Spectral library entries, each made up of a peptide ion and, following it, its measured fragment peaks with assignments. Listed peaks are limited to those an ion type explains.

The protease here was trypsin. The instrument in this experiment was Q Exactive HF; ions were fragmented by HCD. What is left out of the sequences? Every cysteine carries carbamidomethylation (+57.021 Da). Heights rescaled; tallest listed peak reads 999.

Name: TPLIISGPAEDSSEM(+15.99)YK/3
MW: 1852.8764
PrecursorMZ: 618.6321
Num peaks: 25
102.055 586 immonium E
129.102 590 y1-H2O
130.086 298 y1-NH3
136.076 999 immonium Y
147.112 407 y1
171.113 275 a2
199.108 253 b2
298.139 209 int. PAE
310.176 355 y2
312.192 592 b3
324.226 321 int. PLI
425.276 605 b4
457.212 276 y3
538.359 178 b5
586.254 166 y4
609.285 255 y5-CH4SO
664.405 753 b7-H2O
673.285 364 y5
682.413 597 b7
696.321 316 y6-CH4SO
760.315 351 y6
811.346 721 y7-CH4SO
875.345 337 y7
940.388 229 y8-CH4SO
1004.385 215 y8
ID confidence: near certain, 99%